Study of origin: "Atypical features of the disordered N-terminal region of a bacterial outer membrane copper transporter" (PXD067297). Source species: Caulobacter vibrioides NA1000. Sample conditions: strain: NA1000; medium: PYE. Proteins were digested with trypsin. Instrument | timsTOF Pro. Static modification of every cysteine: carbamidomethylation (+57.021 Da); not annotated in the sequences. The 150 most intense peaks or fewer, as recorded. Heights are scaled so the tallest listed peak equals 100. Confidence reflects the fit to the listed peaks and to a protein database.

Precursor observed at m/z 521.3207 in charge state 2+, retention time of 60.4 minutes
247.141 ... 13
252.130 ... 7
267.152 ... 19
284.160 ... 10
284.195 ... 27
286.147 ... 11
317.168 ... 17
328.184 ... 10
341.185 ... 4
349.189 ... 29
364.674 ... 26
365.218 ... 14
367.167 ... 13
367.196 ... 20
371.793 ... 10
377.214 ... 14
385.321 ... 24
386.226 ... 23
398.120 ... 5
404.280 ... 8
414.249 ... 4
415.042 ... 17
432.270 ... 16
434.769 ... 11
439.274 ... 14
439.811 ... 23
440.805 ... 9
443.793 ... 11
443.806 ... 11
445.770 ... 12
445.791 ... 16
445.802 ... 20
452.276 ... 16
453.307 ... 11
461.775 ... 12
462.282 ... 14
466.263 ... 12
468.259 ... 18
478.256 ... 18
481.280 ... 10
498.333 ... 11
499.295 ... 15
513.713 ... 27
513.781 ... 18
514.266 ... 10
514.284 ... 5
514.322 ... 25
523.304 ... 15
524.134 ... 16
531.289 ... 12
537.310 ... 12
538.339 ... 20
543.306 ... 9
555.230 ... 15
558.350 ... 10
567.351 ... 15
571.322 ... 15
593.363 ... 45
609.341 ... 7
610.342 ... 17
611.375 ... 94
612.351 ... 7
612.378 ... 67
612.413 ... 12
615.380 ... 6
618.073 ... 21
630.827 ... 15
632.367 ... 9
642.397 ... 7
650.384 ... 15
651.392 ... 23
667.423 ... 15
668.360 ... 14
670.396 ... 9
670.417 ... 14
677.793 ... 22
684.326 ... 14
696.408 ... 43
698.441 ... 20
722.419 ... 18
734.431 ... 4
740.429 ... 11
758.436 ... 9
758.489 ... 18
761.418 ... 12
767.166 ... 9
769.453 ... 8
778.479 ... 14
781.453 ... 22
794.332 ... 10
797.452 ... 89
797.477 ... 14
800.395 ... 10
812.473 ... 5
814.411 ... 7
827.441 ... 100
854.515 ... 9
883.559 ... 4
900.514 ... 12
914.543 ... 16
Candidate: VAIFPPATLL
Certainty: 99%
Modifications: none
Explained intensity: 25%
Cleavages seen: 5 of 9
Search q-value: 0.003
Source protein: Triosephosphate isomerase (tpiA, Q9A733)
Measured neutral mass: 1040.627 Da
Specificity: one end was not made by the enzyme
Residues the ladder does not order: V1-I3, P6-A7
What each peak is: b3 (284.195); int PPAT (367.196); y5 (514.322); y6-H2O (593.363); y6 (611.375); y6 isotope (612.378); b7 (696.408); y7-H2O (740.429); y7 (758.436); a8 (769.453); b8 (797.452)